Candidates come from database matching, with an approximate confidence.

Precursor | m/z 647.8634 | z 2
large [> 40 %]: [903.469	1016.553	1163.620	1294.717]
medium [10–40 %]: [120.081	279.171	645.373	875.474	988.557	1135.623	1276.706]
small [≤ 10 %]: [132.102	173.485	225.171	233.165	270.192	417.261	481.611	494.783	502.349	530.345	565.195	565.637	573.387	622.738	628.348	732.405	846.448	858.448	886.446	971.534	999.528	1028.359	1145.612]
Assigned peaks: y_1 (132.102) | y_2 (279.171) | b_2 (270.192) | b_3 (417.261) | b_4 (530.345) | b_5 (645.373) | b_6 (732.405) | b_7 (846.448) | b_8 (903.469) | b_9 (1016.553) | b_10 (1163.620) | b_5-NH3 (628.348) | b_8-NH3 (886.446) | b_9-NH3 (999.528) | b_10-H2O (1145.612) | a_4 (502.349) | a_8 (875.474) | a_9 (988.557) | a_10 (1135.623) | p (1294.717) | immonium F (120.081)
Best candidate: RLFLDSNGLFL - very high
Chemical formula: C61H95N15O16
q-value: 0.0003
From protein: Ceroid-lipofuscinosis neuronal protein 6 (CLN6, Q9NWW5)
Stretches of unproven order: R1-L2

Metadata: Sample source (organism): Homo sapiens. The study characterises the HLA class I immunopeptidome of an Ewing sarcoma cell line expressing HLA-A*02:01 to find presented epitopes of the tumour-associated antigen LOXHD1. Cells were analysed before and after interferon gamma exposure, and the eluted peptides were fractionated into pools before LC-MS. The sample: run type: fraction series; strain: SK-N-MC expressing HLA-A*02:01; material: cells; health: Ewing sarcoma; treatment: untreated; extract: HLA class I peptides (bb7.2 immunoprecipitation); fraction: 6. The peptides under study were measured in the absence of a protease digestion step. Recorded on Orbitrap Fusion.